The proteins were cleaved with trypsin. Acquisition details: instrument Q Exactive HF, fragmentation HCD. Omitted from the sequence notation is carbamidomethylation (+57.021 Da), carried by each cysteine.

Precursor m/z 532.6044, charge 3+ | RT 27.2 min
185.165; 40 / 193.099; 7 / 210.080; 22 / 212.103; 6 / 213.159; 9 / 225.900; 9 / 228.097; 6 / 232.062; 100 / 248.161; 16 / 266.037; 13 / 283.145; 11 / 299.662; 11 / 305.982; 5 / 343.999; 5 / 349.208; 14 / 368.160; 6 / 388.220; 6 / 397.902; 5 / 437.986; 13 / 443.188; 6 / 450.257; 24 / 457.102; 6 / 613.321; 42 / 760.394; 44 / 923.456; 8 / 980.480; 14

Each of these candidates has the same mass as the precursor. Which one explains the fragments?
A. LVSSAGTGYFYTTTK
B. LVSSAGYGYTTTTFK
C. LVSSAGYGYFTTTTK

A - LVSSAGTGYFYTTTK. The b and y ion matches total 8 for A, 1 for B and 4 for C.

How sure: high
Annotation:
y2: 248.161
y3: 349.208
y4: 450.257
y5: 613.321
y6: 760.394
y7: 923.456
y8: 980.480
b2: 213.159
a2: 185.165
int(GYF): 368.160